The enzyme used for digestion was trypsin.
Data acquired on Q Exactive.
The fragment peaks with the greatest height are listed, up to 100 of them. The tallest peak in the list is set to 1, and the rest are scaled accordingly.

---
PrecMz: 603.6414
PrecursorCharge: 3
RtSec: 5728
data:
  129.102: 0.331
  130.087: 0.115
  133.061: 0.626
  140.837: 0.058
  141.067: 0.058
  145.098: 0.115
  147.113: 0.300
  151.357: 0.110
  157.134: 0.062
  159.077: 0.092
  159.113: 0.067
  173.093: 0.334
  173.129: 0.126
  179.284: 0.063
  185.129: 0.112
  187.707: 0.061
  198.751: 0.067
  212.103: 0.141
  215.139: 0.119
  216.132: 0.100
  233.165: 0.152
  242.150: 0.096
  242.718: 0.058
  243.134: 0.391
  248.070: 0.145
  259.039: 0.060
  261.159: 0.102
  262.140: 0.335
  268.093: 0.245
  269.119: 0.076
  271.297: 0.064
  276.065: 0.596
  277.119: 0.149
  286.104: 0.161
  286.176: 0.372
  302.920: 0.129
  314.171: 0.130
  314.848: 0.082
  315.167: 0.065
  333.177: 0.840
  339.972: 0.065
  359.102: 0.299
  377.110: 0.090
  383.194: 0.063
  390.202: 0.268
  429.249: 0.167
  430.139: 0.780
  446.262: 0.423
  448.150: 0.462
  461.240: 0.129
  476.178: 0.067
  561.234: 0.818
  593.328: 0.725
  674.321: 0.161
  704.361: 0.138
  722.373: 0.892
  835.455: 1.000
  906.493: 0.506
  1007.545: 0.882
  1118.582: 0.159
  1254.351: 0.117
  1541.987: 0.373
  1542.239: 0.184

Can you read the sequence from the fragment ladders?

Neutral mass 1807.902 Da (precursor m/z 603.6414, 3+).

y ions read from the C-terminal end; the starting point is water plus a proton (19.018):
y1 147.113: +128.095 = K
y2 262.140: +115.027 = D
y3 333.177: +71.037 = A
y4 446.262: +113.085 = L/I
y5 593.328: +147.066 = F
y6 722.373: +129.045 = E
y7 835.455: +113.082 = L/I
y8 906.493: +71.038 = A
y9 1007.545: +101.052 = T
Beyond the last y ion, up to the whole peptide (MH+): 801.36 = a gap, not read here

We read the b series from the N-terminus, starting from a proton (1.007):
b2 276.065: +275.058 = possibly C(+57.02) + D
b3 377.110: +101.045 = T
b4 448.150: +71.040 = A
b5 561.234: +113.084 = L/I
b6 674.321: +113.087 = L/I

Given the precursor mass, the b ion at 674.321 and the y ion at 1007.545 break bonds that are 128.05 apart: Q

So far the sequence reads [275.058 Da]TALLQTALEFLADK, with masses in place of the unread parts. Mass does not tell L from I, so L stands for either.

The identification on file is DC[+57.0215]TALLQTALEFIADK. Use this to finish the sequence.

275.058: DC[+57.0215], 275.058 by calculation
The peptide's calculated mass is 1807.903 Da.

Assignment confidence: 99%
Explained peaks: y1-H2O at 129.10, y1-NH3 at 130.09, internal-TA-CO at 145.10, y1 at 147.11, internal-AL-CO at 157.13, internal-TA at 173.09, internal-AL at 185.13, internal-LE-CO at 215.14, internal-FI-CO at 233.17, internal-LQ at 242.15, internal-LE at 243.13, a2 at 248.07, internal-FI at 261.16, y2 at 262.14, b2 at 276.07, internal-EF at 277.12, internal-TAL at 286.18, internal-ALE at 314.17, y3-H2O at 315.17, y3 at 333.18, b3-H2O at 359.10, b3 at 377.11, internal-LEF at 390.20, b4-H2O at 430.14, y4 at 446.26, b4 at 448.15, internal-ALEF at 461.24, b5 at 561.23, y5 at 593.33, b6 at 674.32, y6-H2O at 704.36, y6 at 722.37, y7 at 835.46, y8 at 906.49, y9 at 1007.55, y10-NH3 at 1118.58